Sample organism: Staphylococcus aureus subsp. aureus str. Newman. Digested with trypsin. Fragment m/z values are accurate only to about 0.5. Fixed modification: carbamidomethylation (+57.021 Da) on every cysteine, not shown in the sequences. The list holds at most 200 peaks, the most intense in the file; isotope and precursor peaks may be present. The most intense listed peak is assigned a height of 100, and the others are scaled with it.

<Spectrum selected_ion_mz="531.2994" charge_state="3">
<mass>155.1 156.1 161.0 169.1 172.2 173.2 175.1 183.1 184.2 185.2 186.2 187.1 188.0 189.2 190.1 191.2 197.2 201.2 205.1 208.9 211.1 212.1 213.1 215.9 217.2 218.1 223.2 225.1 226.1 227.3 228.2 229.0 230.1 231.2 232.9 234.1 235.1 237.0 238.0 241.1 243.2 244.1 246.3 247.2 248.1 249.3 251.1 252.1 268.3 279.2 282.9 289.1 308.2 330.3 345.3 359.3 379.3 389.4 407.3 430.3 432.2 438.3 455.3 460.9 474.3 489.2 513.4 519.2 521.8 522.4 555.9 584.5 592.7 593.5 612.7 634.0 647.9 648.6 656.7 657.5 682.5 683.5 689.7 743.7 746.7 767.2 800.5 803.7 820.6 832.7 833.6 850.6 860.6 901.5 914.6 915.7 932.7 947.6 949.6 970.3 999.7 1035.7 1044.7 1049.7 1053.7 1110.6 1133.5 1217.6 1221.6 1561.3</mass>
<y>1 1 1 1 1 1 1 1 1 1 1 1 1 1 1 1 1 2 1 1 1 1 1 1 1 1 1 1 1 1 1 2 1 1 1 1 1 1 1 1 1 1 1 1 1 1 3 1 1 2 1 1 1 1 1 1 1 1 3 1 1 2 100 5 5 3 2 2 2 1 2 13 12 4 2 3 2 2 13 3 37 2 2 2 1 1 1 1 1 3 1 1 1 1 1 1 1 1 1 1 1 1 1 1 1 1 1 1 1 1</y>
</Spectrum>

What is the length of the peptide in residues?
Its length is 14 residues.

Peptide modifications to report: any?
No, nothing to report.

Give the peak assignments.
y4^2+	251.1
y8^2+	474.3
y9^2+ +Y	555.9
y10^2+ +G	584.5
y11^2+ +V	634.0
y12^2+ +P	682.5
y12^3+	455.3
a2	201.2

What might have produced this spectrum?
{"EVPVGYANNFLLKK": "99%"}

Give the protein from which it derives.
Large ribosomal subunit protein bL9 (rplI, A6QD54), residues 20 to 33.

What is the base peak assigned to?
m/z 455.3 is assigned as y12^3+, that is, the last 12 residues (PVGYANNFLLKK), charge 3+.